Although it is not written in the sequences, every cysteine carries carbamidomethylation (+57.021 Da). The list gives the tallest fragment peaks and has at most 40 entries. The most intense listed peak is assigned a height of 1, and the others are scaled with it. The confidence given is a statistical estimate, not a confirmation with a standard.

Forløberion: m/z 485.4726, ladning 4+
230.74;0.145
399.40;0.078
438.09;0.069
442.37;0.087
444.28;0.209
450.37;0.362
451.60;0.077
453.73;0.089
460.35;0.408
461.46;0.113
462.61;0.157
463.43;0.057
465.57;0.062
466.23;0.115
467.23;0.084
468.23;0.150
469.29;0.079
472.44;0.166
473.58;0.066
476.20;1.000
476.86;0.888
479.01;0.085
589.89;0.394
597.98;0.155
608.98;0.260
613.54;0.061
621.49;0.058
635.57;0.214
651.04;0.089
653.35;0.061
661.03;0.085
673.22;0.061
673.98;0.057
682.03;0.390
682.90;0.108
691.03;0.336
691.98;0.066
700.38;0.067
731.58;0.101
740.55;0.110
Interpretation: DGSHIEYFHMYVPTDK
How sure: probable, 90%
Chemical formula: C88H123N21O27S | Monoisotopic mass: 1937.8618 Da | Share of listed intensity explained: 34% | Cleavages seen: 4 of 15 | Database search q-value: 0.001 | Source protein: EF-hand domain-containing protein (A0A8W8HVX8) | Neutral mass: 1937.861 Da | Residues whose order the peaks leave open: D1-G2, S3-E6, Y7-Y11, P13-K16
Matched peaks:
y4++: 230.74
y4: 460.35
y4 isotope: 461.46
b8-H2O++: 466.23
y14+++: 589.89
y15+++ or b10++: 608.98
y10++: 651.04
b11-H2O++: 682.03
b11++: 691.03
b12-H2O++: 731.58
b12++: 740.55

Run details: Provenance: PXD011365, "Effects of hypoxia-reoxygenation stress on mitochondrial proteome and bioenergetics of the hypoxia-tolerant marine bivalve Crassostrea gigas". Species sampled: Magallana gigas. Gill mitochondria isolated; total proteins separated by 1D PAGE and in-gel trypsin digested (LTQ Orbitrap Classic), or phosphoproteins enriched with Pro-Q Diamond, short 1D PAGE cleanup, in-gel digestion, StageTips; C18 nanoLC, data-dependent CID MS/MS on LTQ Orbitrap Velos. Recorded for this sample: material: gill mitochondria; extract: phosphoprotein-enriched mitochondrial proteins. The protease here was trypsin. Fragments were measured at unit resolution, so match them within 0.5 m/z.